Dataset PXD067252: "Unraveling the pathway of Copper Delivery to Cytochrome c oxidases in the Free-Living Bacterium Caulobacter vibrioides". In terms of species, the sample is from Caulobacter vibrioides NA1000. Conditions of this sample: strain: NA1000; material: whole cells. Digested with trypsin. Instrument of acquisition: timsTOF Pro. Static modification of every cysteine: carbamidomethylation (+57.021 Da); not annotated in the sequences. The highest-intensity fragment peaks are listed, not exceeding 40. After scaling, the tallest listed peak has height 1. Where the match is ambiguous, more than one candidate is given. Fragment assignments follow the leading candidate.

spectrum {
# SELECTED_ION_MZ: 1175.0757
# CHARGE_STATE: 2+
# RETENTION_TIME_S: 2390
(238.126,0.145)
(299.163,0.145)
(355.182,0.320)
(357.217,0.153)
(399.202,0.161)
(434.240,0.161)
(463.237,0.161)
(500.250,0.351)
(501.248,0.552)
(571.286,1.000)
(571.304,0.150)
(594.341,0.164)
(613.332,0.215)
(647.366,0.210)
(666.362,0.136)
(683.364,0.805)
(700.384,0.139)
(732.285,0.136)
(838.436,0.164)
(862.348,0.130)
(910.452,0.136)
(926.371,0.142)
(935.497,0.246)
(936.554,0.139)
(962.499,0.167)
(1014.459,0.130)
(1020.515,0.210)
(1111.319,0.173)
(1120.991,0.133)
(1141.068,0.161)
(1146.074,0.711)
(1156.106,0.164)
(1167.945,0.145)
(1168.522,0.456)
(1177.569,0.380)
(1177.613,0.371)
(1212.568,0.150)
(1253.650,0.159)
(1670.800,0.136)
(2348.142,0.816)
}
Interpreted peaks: 357.217 -> AATL internal, 500.250 -> y5, 571.286 -> y6, 683.364 -> b8, 732.285 -> PPMM[Oxidation]QM internal, 838.436 -> y9, 935.497 -> y10, 1177.569 -> y12-NH3
Best match: AAATLPSAPPMM[Oxidation]QMPPAVAPNAAQ
How sure: very low, 30%
Alternative assignments: AAATLPSAPPM[Oxidation]MQMPPAVAPNAAQ, very low, 25%
The site of the modification is ambiguous.
Precursor neutral mass: 2348.137 Da